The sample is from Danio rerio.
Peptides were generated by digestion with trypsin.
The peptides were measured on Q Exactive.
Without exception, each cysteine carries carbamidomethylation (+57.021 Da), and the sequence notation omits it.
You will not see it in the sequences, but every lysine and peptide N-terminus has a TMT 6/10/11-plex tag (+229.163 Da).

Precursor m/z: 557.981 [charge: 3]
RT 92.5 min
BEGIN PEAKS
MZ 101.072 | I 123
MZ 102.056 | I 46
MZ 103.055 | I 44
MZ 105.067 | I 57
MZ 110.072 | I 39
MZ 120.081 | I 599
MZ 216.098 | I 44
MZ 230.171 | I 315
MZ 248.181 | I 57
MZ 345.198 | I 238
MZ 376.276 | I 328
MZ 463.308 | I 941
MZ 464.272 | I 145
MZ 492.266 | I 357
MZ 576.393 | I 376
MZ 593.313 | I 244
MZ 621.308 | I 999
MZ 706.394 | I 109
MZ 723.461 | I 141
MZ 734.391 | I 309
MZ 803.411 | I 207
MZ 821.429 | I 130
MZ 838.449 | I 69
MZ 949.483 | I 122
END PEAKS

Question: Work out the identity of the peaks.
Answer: 621.308 is b3 | 463.308 is y2 | 120.081 is immonium F | 576.393 is y3 | 492.266 is b2 | 376.276 is y1 | 230.171 is intact tag | 734.391 is b4 | 593.313 is a3 | 345.198 is b1 | 803.411 is b5-H2O | 464.272 is a2 | 723.461 is y4 | 821.429 is b5 | 101.072 is immonium Q | 949.483 is b6 | 706.394 is a4 | 102.056 is immonium E | 216.098 is internal-SQ

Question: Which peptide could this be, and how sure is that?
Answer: DFEISQFLSK - near certain

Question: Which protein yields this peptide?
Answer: Myosin heavy chain, fast skeletal muscle (zgc:66156, A0AB32TF38), residues 1087 to 1096 (not unique: other genes encoding it, 2).

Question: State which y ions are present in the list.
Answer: y1, y2, y3 and y4.

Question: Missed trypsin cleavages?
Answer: None present.

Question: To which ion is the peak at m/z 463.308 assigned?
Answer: m/z 463.308 is due to y2, that is, the last 2 residues (SK), charge 1+.